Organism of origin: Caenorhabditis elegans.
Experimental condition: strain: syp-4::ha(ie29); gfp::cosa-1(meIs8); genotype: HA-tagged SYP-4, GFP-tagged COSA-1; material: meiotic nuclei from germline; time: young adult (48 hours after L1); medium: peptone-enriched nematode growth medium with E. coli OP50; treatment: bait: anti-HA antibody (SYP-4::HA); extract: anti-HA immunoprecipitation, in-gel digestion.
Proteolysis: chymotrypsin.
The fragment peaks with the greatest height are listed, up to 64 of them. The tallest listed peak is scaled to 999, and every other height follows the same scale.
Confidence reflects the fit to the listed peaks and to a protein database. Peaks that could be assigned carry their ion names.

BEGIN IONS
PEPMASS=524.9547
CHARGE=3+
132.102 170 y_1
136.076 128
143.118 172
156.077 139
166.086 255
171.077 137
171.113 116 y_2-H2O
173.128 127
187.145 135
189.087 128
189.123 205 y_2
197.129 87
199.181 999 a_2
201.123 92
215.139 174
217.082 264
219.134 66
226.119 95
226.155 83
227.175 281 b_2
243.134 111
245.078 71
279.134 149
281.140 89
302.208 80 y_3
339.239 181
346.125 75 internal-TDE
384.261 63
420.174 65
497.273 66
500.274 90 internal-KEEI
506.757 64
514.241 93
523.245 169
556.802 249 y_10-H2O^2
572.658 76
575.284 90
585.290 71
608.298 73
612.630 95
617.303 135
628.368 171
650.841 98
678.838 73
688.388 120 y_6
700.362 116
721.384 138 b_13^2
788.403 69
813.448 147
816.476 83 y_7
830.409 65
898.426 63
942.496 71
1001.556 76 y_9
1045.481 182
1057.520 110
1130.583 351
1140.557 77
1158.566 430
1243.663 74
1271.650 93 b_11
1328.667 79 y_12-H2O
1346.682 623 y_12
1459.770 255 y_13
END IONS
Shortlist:
1) LLTDEGQKKEEIGL 99%
Molecular formula: C68H117N17O25
Monoisotopic mass: 1571.8407 Da
Mass error: +1.0 ppm
Share of listed intensity explained: 39%
Cleavages seen: 8 of 13
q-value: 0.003
Protein match: Mitochondrial ornithine transporter 1 (CELE_T10F2.2, Q10050)
Organism: Caenorhabditis elegans